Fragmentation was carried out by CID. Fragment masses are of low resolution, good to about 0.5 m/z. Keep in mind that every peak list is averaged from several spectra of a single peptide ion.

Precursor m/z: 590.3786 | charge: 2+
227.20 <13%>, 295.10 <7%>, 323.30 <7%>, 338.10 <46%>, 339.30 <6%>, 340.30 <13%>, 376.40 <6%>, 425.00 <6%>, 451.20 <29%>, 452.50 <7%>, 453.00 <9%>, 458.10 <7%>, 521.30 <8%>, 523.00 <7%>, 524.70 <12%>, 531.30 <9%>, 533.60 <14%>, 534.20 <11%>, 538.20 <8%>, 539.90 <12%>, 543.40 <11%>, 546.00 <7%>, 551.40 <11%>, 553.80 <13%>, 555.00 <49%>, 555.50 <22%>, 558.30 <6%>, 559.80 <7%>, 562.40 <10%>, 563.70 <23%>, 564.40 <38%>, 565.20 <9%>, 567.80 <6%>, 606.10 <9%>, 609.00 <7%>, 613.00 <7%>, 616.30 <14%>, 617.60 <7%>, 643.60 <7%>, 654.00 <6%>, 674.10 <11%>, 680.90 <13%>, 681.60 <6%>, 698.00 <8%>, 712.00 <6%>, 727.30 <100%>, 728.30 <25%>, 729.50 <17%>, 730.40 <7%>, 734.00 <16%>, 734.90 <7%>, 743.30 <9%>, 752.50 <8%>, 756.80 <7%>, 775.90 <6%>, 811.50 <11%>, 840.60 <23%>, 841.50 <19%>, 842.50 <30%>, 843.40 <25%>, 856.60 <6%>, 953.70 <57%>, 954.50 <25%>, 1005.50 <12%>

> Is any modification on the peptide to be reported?
Nope.

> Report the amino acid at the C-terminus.
It is arginine (R).

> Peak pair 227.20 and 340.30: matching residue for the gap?
The match is leucine or isoleucine (L/I): gap 113.10, residue mass 113.08.

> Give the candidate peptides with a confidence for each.
LLLLYIIYR
Probability correct: 0.99

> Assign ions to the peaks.
727.30 = y_5; 953.70 = y_7; 338.10 = y_2; 564.40 = y_4; 842.50 = b_7; 451.20 = y_3; 728.30 = y_5 iso1; 840.60 = y_6; 616.30 = b_5; 227.20 = b_2; 340.30 = b_3; 1005.50 = b_8

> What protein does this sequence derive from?
Protein transport protein sec1 (sec1, O94590), residues 409 to 417.

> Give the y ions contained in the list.
y2, y3, y4, y5, y6 and y7.

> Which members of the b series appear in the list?
b2, b3, b5, b7 and b8.

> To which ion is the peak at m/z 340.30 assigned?
At m/z 340.30 the ion is b_3, which denotes the first 3 residues (LLL), charge 1+.